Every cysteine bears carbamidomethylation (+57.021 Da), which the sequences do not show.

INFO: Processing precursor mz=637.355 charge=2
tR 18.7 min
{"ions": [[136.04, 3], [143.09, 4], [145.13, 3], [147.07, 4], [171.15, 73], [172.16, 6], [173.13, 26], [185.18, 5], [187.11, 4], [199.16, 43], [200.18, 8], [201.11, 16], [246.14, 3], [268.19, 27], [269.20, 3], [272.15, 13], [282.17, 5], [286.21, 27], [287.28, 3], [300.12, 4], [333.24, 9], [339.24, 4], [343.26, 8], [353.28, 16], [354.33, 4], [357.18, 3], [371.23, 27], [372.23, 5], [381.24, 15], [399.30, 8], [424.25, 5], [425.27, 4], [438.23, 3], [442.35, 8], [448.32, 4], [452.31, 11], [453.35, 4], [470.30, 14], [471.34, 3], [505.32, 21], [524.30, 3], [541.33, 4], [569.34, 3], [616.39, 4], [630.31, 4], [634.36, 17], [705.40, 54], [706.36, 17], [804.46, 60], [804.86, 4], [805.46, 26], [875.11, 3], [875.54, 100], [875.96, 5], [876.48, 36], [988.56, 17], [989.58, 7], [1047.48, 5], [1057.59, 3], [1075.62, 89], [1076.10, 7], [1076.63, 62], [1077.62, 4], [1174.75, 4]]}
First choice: VVSIAVAEGDSVK (99%)
Modified residues: none
Share of listed intensity explained: 70%
Cleavages seen: 12 of 12
From protein: Biotin/lipoyl attachment domain-containing protein (Nmar_0274, A9A342)
Residues: 112-124
Precursor neutral mass: 1272.695 Da
Peak assignments: 147.07: y1; 246.14: y2; 333.24: y3; 448.32: y4; 505.32: y5; 634.36: y6; 705.40: y7; 353.28: y7²⁺; 804.46: y8; 875.54: y9; 438.23: y9²⁺; 988.56: y10; 1075.62: y11; 1174.75: y12; 199.16: b2; 286.21: b3; 399.30: b4; 470.30: b5; 569.34: b6; 616.39: y6-H2O; 1057.59: y11-H2O; 268.19: b3-H2O; 381.24: b4-H2O; 452.31: b5-H2O; 171.15: a2; 371.23: a4; 442.35: a5; 471.34: b5 13C; 706.36: y7 13C; 989.58: y10 13C

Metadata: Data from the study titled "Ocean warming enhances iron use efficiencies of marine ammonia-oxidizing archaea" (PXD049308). The biological source of the sample is Nitrosopumilus maritimus SCM1. Sample details: strain: SCM1; material: whole cells; medium: trace metal clean medium with 1 mM ammonia. The digesting enzyme was trypsin. Data were collected on Orbitrap Fusion. MS2 resolution: low (0.5 m/z tolerance).